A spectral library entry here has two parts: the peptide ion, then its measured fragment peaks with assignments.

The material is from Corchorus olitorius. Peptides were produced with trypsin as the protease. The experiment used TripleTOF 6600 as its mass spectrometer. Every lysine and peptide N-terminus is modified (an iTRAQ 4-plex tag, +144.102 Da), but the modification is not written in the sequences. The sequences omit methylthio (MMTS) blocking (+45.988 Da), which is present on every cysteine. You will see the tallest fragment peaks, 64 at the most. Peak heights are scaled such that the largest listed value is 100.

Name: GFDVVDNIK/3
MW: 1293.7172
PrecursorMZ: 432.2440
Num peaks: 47
133.086 9
136.069 9
141.093 9
145.114 9
147.116 18
210.130 9
230.072 14 internal DN
238.136 9
246.196 9
247.074 21
291.211 59 y1
321.205 14 a2
330.159 9
349.194 18 b2
359.641 9
366.226 14
404.290 18 y2
436.156 9
459.295 9
463.734 14
464.229 100 b3
464.371 14
465.245 27 y7-NH3^2+
468.047 14
468.609 18
501.319 14 y3-NH3
518.333 14 y3
535.298 23
563.295 23 b4
598.288 14
598.360 5
606.437 14
616.331 23 y4-NH3
616.382 5
633.344 5
633.383 5
655.306 9
662.350 9 b5
719.506 9
726.233 9
780.369 4
818.353 4
853.260 4
891.441 9 b7
924.407 4
1083.616 4
1084.521 4
Confidence: 0.99